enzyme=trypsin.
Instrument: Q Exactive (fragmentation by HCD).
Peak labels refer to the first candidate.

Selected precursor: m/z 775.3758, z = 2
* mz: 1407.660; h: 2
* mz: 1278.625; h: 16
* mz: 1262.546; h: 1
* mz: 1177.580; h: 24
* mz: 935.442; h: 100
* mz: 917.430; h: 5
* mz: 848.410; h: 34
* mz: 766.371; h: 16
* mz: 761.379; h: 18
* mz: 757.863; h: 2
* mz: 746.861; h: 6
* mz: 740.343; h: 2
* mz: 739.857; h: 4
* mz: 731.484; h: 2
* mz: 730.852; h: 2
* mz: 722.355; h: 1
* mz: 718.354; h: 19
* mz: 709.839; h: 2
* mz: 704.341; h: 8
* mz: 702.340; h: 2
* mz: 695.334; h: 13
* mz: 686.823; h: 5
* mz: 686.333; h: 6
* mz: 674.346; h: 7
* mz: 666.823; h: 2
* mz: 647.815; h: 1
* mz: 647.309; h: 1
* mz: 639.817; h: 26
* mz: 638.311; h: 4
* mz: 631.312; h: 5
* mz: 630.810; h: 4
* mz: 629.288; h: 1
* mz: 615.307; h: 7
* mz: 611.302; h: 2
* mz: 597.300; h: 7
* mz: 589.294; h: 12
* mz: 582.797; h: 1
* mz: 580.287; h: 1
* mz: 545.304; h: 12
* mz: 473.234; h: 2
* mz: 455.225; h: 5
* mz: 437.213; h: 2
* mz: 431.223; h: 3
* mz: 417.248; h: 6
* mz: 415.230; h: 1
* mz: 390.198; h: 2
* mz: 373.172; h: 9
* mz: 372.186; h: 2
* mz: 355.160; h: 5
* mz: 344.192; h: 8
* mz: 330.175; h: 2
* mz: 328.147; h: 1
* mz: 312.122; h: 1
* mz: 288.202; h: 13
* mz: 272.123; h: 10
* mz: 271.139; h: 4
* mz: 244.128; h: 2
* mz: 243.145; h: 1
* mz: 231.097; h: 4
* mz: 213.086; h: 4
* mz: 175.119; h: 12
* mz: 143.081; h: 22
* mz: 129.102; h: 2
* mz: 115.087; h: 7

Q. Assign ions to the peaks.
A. 175.119 (y1); 288.202 (y2); 417.248 (y3); 545.304 (y4); 674.346 (y5); 761.379 (y6); 848.410 (y7); 935.442 (y8); 1177.580 (y9); 589.294 (y9 2+); 1278.625 (y10); 639.817 (y10 2+); 1407.660 (y11); 704.341 (y11 2+); 739.857 (y12 2+); 143.081 (b2); 272.123 (b3); 373.172 (b4); 615.307 (b5); 702.340 (b6); 1262.546 (b11); 372.186 (y6-H2O 2+); 917.430 (y8-H2O); 580.287 (y9-H2O 2+); 630.810 (y10-H2O 2+); 695.334 (y11-H2O 2+); 730.852 (y12-H2O 2+); 355.160 (b4-H2O); 597.300 (b5-H2O); 115.087 (a2); 244.128 (a3); 766.371 (prec-H2O 2+); 213.086 (internal-ET-H2O); 231.097 (internal-ET); 330.175 (internal-K[GG]S); 344.192 (internal-TK[GG]); 431.223 (internal-TK[GG]S); 455.225 (internal-ETK[GG]-H2O); 473.234 (internal-ETK[GG]); 631.312 (y10-H2O 2+ 13C)

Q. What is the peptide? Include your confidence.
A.
1. AAETK[GG]SSSEQELR	0.99

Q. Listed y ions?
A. y1, y2, y3, y4, y5, y6, y7, y8, y9, y10, y11 and y12.